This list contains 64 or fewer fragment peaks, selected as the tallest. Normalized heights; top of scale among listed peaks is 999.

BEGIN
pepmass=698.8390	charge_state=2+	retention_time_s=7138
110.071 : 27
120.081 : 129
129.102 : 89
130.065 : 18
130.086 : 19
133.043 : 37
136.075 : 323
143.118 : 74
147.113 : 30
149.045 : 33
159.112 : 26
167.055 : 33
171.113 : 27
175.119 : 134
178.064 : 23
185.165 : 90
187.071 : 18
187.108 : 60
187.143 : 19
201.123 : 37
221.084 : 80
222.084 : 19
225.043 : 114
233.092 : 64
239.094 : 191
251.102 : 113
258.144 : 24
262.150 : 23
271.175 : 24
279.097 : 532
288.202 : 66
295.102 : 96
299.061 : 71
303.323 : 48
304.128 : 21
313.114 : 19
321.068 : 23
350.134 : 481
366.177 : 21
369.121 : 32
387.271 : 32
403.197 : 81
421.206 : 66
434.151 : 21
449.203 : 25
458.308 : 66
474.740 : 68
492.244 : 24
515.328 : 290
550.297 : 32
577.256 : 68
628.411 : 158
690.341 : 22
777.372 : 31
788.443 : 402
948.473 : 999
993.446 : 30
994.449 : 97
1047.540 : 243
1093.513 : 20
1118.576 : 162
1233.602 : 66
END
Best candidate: YDAVC[Carbamidomethyl]C[Carbamidomethyl]LGAVIR [0.99]
Chemical formula: C59H97N17O18S2 | Monoisotopic mass: 1395.6639 Da | Intensity explained: 71% | Backbone bonds with an ion: 11 of 11 | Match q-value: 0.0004
Annotated peaks: {"imm(C(cam))": 133.04, "imm(Y)": 136.08, "int(AV-CO)": 143.12, "int(AV)": 171.11, "y1": 175.12, "int(DA)": 187.07, "a2": 251.10, "y2-NH3": 271.18, "b2": 279.10, "y2": 288.20, "int(C[Carbamidomethyl]C[Carbamidomethyl])": 321.07, "b3": 350.13, "y3": 387.27, "a4": 421.21, "int(C[Carbamidomethyl]C[Carbamidomethyl]L)": 434.15, "b4": 449.20, "y4": 458.31, "y8++": 474.74, "y5": 515.33, "y6": 628.41, "y7": 788.44, "y8": 948.47, "y9": 1047.54, "y10": 1118.58, "y11": 1233.60}
Probable co-eluting peptide: HDLIAFNTSVSESLGEESR (3+, m/z 697.67): y2 262.15, b3 366.18, b5 550.30, y5 577.26, y6 690.34, y7 777.37, y9 993.45

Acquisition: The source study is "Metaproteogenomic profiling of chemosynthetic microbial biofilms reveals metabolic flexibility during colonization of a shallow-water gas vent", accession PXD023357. Sample conditions: organism: microbial mat metagenome (Epsilon- and Gammaproteobacteria); material: filamentous microbial biofilm; setting: shallow-water marine gas vent, about 3 m depth; extract: total protein, Laemmli buffer and urea, in-gel trypsin digest; method: label-free nanoLC-MS/MS, C18, Q Exactive HF, data-dependent acquisition. The peptides result from digestion with trypsin.